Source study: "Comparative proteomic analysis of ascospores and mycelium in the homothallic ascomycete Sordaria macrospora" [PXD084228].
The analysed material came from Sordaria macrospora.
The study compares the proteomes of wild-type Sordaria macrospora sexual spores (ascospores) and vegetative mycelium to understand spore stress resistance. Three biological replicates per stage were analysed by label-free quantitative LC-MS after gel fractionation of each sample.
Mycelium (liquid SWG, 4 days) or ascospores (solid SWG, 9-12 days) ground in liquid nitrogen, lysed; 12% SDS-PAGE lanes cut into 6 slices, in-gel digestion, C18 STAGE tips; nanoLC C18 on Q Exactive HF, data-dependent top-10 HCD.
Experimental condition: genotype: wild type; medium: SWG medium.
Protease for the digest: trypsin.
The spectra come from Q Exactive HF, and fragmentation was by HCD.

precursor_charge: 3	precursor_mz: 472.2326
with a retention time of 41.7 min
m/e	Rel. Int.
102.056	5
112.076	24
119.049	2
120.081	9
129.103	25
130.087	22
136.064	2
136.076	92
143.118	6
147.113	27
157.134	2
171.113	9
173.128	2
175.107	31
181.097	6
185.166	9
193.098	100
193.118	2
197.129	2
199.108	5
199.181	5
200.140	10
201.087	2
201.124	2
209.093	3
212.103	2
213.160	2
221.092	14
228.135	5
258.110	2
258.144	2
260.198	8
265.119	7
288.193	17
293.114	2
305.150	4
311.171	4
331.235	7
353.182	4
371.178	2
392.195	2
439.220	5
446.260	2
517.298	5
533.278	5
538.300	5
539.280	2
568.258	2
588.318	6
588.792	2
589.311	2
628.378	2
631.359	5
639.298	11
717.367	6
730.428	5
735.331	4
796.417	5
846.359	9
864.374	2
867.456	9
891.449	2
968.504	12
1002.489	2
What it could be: {"GYEPTASGLADALK with a sodium ion in place of a proton (+21.982 Da); the site is not settled": "90%"}
Protein match: Malate dehydrogenase (SMACR_08400, A0A8S8ZBS2)
Matched peaks: 102.056 imm(E); 129.103 y1-H2O; 130.087 y1-NH3; 136.076 imm(Y); 143.118 int(GL-CO); 147.113 y1; 171.113 int(GL); 181.097 int(PT-H2O); 193.098 a2; 199.108 int(PT); 221.092 b2; 258.144 int(SGL); 260.198 y2; 265.119 int(YE-CO); 293.114 int(YE); 331.235 y3; 533.278 y11++; 539.280 y5; 588.792 y12-H2O++; 796.417 y8; 867.456 y9; 968.504 y10